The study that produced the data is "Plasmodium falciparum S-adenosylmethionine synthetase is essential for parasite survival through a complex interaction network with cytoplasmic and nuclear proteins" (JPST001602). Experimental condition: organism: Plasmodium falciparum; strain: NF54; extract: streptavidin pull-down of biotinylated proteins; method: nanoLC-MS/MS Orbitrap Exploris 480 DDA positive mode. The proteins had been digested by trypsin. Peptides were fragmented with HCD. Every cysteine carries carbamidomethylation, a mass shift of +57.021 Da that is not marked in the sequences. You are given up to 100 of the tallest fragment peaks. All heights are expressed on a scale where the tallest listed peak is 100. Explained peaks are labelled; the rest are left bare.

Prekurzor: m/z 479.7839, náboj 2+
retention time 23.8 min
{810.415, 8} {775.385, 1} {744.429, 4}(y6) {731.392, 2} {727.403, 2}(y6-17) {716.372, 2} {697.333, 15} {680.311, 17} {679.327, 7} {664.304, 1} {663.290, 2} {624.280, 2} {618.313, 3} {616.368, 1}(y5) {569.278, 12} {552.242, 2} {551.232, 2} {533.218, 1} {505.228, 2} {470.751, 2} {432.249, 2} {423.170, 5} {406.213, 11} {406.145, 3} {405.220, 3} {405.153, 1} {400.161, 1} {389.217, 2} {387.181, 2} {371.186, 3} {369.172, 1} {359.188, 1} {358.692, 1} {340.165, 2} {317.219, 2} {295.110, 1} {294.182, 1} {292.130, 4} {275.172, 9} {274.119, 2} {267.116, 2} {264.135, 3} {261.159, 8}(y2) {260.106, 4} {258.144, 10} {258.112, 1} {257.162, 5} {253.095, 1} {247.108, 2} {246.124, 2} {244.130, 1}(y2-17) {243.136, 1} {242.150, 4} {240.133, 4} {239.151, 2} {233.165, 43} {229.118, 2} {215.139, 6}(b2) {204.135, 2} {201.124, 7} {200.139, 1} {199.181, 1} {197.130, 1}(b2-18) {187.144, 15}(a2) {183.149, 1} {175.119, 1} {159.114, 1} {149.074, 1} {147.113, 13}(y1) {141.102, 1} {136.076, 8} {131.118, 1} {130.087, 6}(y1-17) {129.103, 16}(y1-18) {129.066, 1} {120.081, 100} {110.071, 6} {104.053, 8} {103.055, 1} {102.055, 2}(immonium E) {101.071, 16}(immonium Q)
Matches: {"TIQELINK": "toss-up"}